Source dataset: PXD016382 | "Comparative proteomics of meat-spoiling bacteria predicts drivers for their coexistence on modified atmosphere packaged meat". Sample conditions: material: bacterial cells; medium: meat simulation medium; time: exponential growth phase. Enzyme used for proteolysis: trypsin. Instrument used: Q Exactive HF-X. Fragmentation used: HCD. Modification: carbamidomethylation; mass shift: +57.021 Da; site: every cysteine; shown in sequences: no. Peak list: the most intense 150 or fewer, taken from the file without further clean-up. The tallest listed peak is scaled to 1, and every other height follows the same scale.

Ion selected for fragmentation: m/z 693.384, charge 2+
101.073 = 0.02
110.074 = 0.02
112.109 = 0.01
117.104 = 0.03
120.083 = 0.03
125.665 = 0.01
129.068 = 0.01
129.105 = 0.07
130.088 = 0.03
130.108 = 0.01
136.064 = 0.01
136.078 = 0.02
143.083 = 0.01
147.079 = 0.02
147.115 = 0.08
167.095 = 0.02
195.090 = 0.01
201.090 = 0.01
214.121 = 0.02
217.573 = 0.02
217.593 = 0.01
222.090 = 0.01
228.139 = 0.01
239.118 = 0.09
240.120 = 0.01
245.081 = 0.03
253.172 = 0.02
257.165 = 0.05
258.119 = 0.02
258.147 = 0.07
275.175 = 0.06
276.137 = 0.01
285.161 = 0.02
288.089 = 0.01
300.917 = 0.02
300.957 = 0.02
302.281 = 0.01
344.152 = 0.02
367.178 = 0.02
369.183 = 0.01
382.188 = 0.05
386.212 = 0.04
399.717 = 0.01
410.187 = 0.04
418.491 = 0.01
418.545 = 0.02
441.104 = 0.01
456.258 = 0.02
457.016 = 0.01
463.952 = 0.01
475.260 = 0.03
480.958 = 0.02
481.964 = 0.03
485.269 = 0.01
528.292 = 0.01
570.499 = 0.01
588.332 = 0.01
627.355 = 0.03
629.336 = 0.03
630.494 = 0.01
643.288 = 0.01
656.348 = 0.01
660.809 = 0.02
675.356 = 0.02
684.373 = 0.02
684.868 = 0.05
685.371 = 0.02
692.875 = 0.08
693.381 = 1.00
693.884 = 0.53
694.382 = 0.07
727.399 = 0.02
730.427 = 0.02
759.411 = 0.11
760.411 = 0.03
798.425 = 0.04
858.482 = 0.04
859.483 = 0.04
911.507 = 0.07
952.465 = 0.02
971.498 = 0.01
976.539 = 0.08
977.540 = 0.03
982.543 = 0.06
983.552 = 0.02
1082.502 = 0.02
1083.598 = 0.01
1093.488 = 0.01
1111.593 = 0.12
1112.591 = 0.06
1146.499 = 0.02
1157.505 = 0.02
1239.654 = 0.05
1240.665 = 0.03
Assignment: LREQEAALAEQK
Conf.: 0.98
Mods: none; Molecular formula: C58H100N18O21; Explained intensity: 64%; Bonds covered: 6 of 11; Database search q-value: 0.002; Source protein: MapZ extracellular domain-containing protein (BTBSAS_10020, A0A2X0QWI5); Location: 266-277
Assignments: Imm-Q 101.073, y1-H2O 129.105, y1-NH3 130.088, y1-H2O 13C 130.108, y1 147.115, b2-NH3 253.172, y2-H2O 257.165, y2-NH3 258.147, y2 275.175, y3-H2O 386.212, b7++ 399.717, b8++ 456.258, y4 475.260, b5 656.348, precursor-H2O++ 684.373, precursor-NH3++ 684.868, precursor-NH3++ 13C 685.371, precursor++ 693.381, precursor++ 13C 693.884, precursor++ 13C2 694.382, y7 730.427, b7 798.425, b8 911.507, b9 982.543, b9 13C 983.552, a10 1083.598, b10 1111.593, b10 13C 1112.591, b11 1239.654, b11 13C 1240.665